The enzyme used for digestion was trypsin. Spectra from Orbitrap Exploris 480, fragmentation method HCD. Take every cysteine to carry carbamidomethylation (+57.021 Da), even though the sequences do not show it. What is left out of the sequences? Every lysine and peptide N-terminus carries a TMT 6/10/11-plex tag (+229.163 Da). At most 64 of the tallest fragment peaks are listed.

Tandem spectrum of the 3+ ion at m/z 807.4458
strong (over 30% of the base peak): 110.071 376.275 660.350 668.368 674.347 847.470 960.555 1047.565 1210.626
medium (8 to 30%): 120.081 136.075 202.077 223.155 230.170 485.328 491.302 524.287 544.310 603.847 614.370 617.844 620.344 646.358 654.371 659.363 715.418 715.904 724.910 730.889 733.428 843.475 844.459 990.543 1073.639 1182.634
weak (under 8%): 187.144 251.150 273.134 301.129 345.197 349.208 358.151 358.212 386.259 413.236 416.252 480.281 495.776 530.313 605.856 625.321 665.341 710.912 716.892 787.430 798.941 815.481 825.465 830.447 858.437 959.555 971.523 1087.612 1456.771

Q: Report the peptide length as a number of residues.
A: 17 residues in total.

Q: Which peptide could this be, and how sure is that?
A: GVVETQFGYHIINIEDK, 0.99

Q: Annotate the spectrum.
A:
- 110.071: Imm-H
- 674.347: b_10++
- 960.555: y_6
- 1210.626: b_9
- 847.470: y_5
- 1047.565: b_8
- 376.275: y_1
- 230.170: tag ion
- 136.075: Imm-Y
- 843.475: b_6
- 620.344: y_3
- 1073.639: y_7
- 730.889: b_11++
- 1182.634: a_9
- 120.081: Imm-F
- 733.428: y_4
- 614.370: b_4
- 491.302: y_2
- 715.418: b_5
- 990.543: b_7
- 844.459: b_13++
- 485.328: b_3
- 223.155: int(HI-CO)
- 251.150: int(HI)
- 830.447: y_5-NH3
- 787.430: b_12++
- 386.259: b_2
- 605.856: y_8++
- 825.465: b_6-H2O
- 273.134: int(YH-CO)
- 665.341: b_10-H2O++
- 301.129: int(YH)
- 358.151: int(GYH)
- 815.481: a_6
- 358.212: y_4-H2O++

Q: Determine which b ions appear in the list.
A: b2, b3, b4, b5, b6, b7, b8, b9, b10, b11, b12 and b13.